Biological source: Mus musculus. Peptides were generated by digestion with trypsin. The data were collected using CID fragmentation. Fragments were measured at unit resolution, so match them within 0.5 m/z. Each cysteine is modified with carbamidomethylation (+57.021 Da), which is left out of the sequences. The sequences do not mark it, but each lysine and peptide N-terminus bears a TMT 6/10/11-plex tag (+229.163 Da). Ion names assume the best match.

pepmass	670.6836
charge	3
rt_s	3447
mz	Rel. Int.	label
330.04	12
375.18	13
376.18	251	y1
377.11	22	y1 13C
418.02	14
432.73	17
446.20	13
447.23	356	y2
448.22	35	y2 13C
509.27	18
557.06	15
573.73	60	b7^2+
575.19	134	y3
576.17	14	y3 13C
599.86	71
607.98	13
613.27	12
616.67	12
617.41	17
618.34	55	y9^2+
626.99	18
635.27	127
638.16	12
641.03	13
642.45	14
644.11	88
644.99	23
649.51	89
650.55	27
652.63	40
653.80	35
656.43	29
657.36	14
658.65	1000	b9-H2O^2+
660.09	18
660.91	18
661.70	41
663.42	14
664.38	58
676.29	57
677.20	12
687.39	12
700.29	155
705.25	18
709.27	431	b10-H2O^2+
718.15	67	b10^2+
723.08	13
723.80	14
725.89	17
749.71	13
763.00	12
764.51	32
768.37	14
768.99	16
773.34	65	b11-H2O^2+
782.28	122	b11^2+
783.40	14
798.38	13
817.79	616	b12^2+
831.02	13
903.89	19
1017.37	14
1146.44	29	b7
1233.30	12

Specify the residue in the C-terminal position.
Lysine (K)

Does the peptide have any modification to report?
No, none to report.

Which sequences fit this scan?
QCWAELESTTQAK 0.99

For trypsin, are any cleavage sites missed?
Zero.

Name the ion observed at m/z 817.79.
The annotation at m/z 817.79 is b12^2+, which stands for the first 12 residues (QCWAELESTTQA), charge 2+.

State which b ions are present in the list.
b7, b10, b11 and b12.